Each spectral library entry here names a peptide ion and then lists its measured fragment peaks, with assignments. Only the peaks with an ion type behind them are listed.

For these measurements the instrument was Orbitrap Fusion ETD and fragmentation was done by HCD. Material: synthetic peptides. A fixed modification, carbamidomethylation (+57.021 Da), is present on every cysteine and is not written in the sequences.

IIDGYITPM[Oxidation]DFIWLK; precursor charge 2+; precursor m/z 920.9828
120.08 18 immonium F
129.10 15 y1-H2O
136.08 41 immonium Y
147.11 12 y1
199.18 82 a2
227.17 23 b2
260.20 17 y2
286.14 12 int(IDG)
334.18 13 int(GYI)
336.12 80 int(DGY)
342.20 12 b3
399.22 14 b4
446.28 57 y3
449.20 93 int(IDGY)
507.19 13 int(PM[Oxidation]DF)
534.29 47 a5
559.36 15 y4
562.28 47 b5
1001.54 71 y8-CH4SO
1020.49 13 b9
1065.55 100 y8
1102.60 52 y9-CH4SO
1166.58 81 y9
1215.66 45 y10-CH4SO
Match confidence: confident

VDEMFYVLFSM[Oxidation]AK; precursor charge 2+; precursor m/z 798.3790
120.08 13 immonium F
136.08 9 immonium Y
187.11 16 a2
215.10 71 b2
218.15 9 y2
233.09 8 int(EM-CO)
245.08 30 int(DE)
261.09 13 int(EM)
279.12 8 int(MF)
311.14 11 int(FY)
316.15 8 a3
344.14 100 b3
365.18 18 y3
376.12 36 int(DEM)
388.22 18 y4-CH4SO
408.16 8 int(EMF)
410.21 8 int(FYV)
442.18 10 int(MFY)
452.22 48 y4
475.19 14 b4
523.19 20 int(DEMF)
535.29 24 y5-CH4SO
599.28 66 y5
622.25 9 b5
648.37 38 y6-CH4SO
712.37 84 y6
747.44 32 y7-CH4SO
785.31 12 b6
811.44 66 y7
910.50 53 y8-CH4SO
974.50 91 y8
1057.57 40 y9-CH4SO
1121.57 58 y9
1188.62 12 y10-CH4SO
1252.61 14 y10
Match confidence: confident

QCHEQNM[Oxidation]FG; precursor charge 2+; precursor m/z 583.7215
110.07 19 immonium H
120.08 86 immonium F
223.11 68 y2
262.09 13 int(NM[Oxidation])
267.11 12 int(HE)
370.14 12 y3
390.15 34 b6-H2O²⁺
390.64 36 b6-NH3²⁺
399.15 81 b6²⁺
463.66 64 b7-H2O²⁺
464.16 100 b7-NH3²⁺
472.67 58 b7²⁺
538.17 13 b4-NH3
555.19 12 int(CHEQ)
666.23 16 b5-NH3
683.26 16 b5
779.29 14 b6-H2O
780.27 47 b6-NH3
797.30 38 b6
927.31 35 b7-NH3
944.33 34 b7
Match confidence: confident

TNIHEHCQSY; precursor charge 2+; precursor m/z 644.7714
101.07 7 immonium Q
110.07 17 immonium H
133.04 7 immonium C(cam)
136.08 18 immonium Y
182.08 22 y1
216.10 100 b2
269.11 31 y2
289.10 19 int(CQ)
329.18 8 b3
437.68 7 b7-H2O²⁺
438.24 14 a4
446.69 32 b7²⁺
466.24 18 b4
510.72 87 b8²⁺
537.22 18 y8²⁺
545.23 50 b9-H2O²⁺
554.24 69 b9²⁺
557.21 14 y4
595.28 31 b5
635.76 24 prec-H2O²⁺
636.26 48 prec-NH3²⁺
694.26 16 y5
704.34 15 a6
732.34 42 b6
892.37 29 b7
960.35 52 y7
1020.43 20 b8
1073.45 20 y8
Match confidence: confident

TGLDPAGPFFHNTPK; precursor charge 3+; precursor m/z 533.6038
110.07 4 immonium H
120.08 8 immonium F
129.10 9 y1-H2O
131.08 12 a2
141.10 9 int(PA-CO)
143.12 6 int(GL-CO)
147.11 6 y1
159.08 28 b2
169.10 9 int(PA)
171.11 5 int(GL)
185.09 6 int(DP-CO)
201.12 5 int(LD-CO)
213.09 7 int(DP)
226.12 8 int(PAG)
227.14 4 y2-NH3
229.12 8 int(LD)
244.17 22 y2
254.15 4 b3-H2O
272.16 14 b3
284.12 7 int(DPA)
286.14 7 int(GLD)
341.14 6 int(DPAG)
387.19 22 b4
459.26 6 y4
494.26 14 y8²⁺
522.77 34 y9²⁺
558.28 18 y10²⁺
596.31 13 y5
597.81 12 y11-H2O²⁺
606.81 100 y11²⁺
664.32 17 y12²⁺
664.83 17 y12²⁺ 13C
743.38 13 y6
890.45 6 y7
987.51 17 y8
1044.53 24 y9
1115.56 10 y10
Match confidence: confident

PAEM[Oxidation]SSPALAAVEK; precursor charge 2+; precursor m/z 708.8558
129.10 16 y1-H2O
130.09 7 y1-NH3
141.10 29 a2
147.11 22 y1
169.10 42 b2
258.14 24 y2-H2O
259.07 8 int(EM[Oxidation]-H2O)
276.15 31 y2
277.09 10 int(EM[Oxidation])
298.14 43 b3
375.22 21 y3
424.26 8 int(PALAA)
445.17 33 b4
446.26 25 y4
517.30 26 y5
523.32 9 int(PALAAV)
532.21 10 b5
601.23 20 b6-H2O
619.24 14 b6
630.38 14 y6
676.86 48 prec-CH4SO²⁺
699.85 18 prec-H2O²⁺
787.33 20 b8
798.47 100 y8
885.50 33 y9
900.41 15 b9
971.45 11 b10
972.54 60 y10
1042.49 21 b11
1055.57 18 y11-CH4SO
1119.57 22 y11
1184.61 14 y12-CH4SO
1248.61 18 y12
1255.65 9 y13-CH4SO
1319.65 15 y13
Match confidence: confident